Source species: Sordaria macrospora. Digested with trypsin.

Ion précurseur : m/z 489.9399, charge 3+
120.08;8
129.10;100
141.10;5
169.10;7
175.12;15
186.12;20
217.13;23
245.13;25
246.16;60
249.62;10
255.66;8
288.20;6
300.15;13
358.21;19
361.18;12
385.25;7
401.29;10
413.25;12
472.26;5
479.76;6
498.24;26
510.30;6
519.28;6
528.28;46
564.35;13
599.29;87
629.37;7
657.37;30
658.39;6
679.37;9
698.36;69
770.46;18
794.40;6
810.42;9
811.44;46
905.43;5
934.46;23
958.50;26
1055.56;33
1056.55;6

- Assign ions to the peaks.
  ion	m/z
y5+	599.29
y6+	698.36
y2+	246.16
y7+	811.44
y9++	528.28
y9+	1055.56
b7+	657.37
y4+	498.24
y8+	958.50
int PF	245.13
int PF-CO	217.13
b2+	186.12
int IPF	358.21
b8+	770.46
y1+	175.12
y5++	300.15
y3+	361.18
b5+	413.25
y4++	249.62
b6++	255.66
imm F	120.08
b2-NH3+	169.10
a7+	629.37
a5+	385.25
y8++	479.76
y9-H2O++	519.28
b6+	510.30

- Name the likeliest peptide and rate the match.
  GKGGIPFLVTHDAR
Confidence: almost certain
Not ruled out: nothing close